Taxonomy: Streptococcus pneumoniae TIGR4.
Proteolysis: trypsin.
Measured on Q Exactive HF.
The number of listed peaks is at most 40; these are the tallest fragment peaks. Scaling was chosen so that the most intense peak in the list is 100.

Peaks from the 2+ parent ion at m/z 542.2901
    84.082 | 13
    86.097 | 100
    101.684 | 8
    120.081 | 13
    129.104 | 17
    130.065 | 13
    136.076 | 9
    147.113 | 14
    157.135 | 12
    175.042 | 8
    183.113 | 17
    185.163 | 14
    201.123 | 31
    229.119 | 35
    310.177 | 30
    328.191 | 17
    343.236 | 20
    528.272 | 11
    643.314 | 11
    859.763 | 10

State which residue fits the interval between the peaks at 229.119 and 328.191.
Observed 99.072, residue mass 99.068, matched to valine (V).

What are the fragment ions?
y1 +K at 147.11; y2 +Y at 310.18; y4 +AF at 528.27; y5 +D at 643.31; b2 +LD at 229.12; b3 +V at 328.19; y1-18 at 129.10; a2 at 201.12; immonium K-17 at 84.08; immonium L/I at 86.10; immonium F at 120.08; immonium Y at 136.08

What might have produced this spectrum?
LDVLDAFYK, 99%

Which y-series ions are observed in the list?
y1, y2, y4 and y5.

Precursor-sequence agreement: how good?
The mass error is +0.8 ppm, as the calculated m/z is 542.2897.

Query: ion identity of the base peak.
The peak at m/z 86.097 comes from immonium L/I, that is, the immonium ion of leucine or isoleucine.

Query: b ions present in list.
b2 and b3.